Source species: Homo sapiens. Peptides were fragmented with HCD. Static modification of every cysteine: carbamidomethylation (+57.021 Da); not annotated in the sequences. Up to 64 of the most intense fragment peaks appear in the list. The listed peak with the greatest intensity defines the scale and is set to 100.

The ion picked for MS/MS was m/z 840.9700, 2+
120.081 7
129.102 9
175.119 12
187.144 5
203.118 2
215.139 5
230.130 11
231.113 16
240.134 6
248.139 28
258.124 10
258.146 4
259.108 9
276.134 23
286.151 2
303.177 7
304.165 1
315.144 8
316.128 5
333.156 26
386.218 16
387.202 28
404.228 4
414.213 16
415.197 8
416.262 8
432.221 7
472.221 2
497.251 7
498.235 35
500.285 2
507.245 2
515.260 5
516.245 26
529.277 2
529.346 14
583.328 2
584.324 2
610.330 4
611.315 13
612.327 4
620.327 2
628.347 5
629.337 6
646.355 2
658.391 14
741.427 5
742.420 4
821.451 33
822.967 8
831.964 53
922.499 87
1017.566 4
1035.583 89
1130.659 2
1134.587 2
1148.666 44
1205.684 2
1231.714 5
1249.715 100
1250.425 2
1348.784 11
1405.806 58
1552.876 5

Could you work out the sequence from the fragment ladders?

The neutral mass calculated from the precursor m/z 840.9700 and charge 2+ is 1679.925 Da.

Take water plus a proton (19.018) as the start and read the y series from the C-terminus:
y1 175.119: +156.101 = R
y2 303.177: +128.058 = Q
y3 416.262: +113.085 = L/I
y4 529.346: +113.084 = L/I
y5 658.391: +129.045 = E
y6 821.451: +163.060 = Y
y7 922.499: +101.048 = T
y8 1035.583: +113.084 = L/I
y9 1148.666: +113.083 = L/I
y10 1249.715: +101.049 = T
y11 1348.784: +99.069 = V
y12 1405.806: +57.022 = G
y13 1552.876: +147.070 = F
From: last y ion; to: whole peptide (MH+); difference: 128.06 = Q

b series, N-terminal end first, starting from the mass of a proton (1.007):
b2 276.134: +275.127 = maybe F + Q, or K + M(+15.99); order not shown
b3 333.156: +57.022 = G
b4 432.221: +99.065 = V
b6 646.355: +214.134 = maybe L/I + T; order not shown

This spectrum was matched to QFGVTLLTYELLQR, which has a computed mass of 1679.925 Da. Caveat: nothing in these steps tells L from I.

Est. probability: 99%
Labelled peaks:
- 175.12: y1 +R
- 303.18: y2 +Q
- 416.26: y3 +L
- 529.35: y4 +L
- 658.39: y5 +E
- 821.45: y6 +Y
- 922.50: y7 +T
- 1035.58: y8 +L
- 1148.67: y9 +L
- 1249.72: y10 +T
- 1348.78: y11 +V
- 1405.81: y12 +G
- 1552.88: y13 +F
- 276.13: b2 +QF
- 333.16: b3 +G
- 432.22: b4 +V
- 646.36: b6 +TL
- 286.15: y2-NH3
- 1017.57: y8-H2O
- 1130.66: y9-H2O
- 1231.71: y10-H2O
- 258.12: b2-H2O
- 259.11: b2-NH3
- 315.14: b3-H2O
- 316.13: b3-NH3
- 414.21: b4-H2O
- 415.20: b4-NH3
- 515.26: b5-H2O
- 516.25: b5-NH3
- 628.35: b6-H2O
- 741.43: b7-H2O
- 742.42: b7-NH3
- 1134.59: b10-H2O
- 248.14: a2
- 404.23: a4
- 831.96: parent-H2O++
- 187.14: int. TL-CO
- 215.14: int. TL
- 240.13: int. GVT-H2O
- 258.15: int. GVT
- 304.17: int. FGV
- 507.25: int. LTYE
- 120.08: immonium F